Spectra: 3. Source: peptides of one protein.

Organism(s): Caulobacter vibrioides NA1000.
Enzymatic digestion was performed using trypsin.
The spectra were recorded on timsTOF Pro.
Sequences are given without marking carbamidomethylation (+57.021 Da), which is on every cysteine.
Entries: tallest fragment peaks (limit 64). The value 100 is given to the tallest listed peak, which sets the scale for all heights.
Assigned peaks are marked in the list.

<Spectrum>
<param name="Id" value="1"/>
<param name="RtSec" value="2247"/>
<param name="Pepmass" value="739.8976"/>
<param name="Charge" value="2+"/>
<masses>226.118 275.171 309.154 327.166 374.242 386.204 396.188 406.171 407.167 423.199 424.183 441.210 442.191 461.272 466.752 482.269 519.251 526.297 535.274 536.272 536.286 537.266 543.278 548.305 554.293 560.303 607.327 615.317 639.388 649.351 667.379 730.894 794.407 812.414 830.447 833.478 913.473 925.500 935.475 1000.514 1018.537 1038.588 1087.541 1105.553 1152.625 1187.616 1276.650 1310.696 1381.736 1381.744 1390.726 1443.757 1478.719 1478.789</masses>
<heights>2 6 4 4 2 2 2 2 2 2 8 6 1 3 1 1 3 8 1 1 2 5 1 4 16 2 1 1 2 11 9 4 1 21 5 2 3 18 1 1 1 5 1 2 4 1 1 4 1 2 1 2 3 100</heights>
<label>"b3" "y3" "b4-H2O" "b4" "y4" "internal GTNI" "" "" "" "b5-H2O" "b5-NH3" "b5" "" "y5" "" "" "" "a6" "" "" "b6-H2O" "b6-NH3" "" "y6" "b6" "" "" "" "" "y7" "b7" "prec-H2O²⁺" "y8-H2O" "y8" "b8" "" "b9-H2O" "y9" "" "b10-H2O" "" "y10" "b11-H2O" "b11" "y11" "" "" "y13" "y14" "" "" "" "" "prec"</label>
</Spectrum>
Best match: PAGTNIIYTSSVAGK, 99%

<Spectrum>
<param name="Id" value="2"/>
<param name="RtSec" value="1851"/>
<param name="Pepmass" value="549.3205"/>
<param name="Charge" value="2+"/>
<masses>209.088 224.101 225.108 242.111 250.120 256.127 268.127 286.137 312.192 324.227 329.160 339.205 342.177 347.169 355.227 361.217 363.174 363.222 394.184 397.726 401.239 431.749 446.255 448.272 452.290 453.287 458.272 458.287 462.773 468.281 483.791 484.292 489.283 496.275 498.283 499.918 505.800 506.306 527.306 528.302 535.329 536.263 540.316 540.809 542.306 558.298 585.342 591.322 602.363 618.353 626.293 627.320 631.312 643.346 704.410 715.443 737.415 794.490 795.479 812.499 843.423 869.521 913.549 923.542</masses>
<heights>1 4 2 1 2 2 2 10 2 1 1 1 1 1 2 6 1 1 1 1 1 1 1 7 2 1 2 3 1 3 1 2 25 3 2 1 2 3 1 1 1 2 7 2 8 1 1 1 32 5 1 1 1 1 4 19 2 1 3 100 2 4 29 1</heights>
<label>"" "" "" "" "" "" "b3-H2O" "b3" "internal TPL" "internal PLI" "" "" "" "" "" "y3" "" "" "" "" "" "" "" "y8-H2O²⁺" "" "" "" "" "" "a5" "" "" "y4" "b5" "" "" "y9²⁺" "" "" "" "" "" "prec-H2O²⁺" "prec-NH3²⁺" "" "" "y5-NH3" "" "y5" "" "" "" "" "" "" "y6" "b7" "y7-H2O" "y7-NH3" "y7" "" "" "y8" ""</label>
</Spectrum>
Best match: SPTPLIQVSR, 99%

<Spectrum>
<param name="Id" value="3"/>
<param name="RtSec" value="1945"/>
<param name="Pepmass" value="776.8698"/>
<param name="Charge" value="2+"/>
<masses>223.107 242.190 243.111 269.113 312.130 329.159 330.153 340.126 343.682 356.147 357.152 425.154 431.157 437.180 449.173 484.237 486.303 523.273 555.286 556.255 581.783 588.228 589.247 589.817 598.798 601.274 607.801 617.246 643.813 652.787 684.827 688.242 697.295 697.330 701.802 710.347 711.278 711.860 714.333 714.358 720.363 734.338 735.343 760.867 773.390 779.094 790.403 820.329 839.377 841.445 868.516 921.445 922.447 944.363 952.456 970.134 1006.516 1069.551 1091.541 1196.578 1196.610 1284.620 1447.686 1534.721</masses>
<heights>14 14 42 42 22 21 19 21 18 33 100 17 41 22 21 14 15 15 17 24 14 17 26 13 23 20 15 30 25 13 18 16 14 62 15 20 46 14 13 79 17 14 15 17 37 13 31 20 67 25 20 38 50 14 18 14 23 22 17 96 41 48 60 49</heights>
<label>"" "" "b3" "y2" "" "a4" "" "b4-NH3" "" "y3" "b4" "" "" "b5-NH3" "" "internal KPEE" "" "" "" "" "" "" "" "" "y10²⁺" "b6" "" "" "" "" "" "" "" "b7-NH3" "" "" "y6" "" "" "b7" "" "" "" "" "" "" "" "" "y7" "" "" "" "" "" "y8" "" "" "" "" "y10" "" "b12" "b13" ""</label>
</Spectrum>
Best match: NAGNPFLKPEESYS, 99%

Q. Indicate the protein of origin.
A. TonB-dependent outer membrane receptor ChvT (chvT, A0A0H3CCA6).

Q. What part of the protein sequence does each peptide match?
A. SPTPLIQVSR (58-67), PAGTNIIYTSSVAGK (805-819), NAGNPFLKPEESYS (820-833).

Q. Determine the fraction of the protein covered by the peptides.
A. Residues covered: 39; residues in the protein: 1093; coverage: 4%.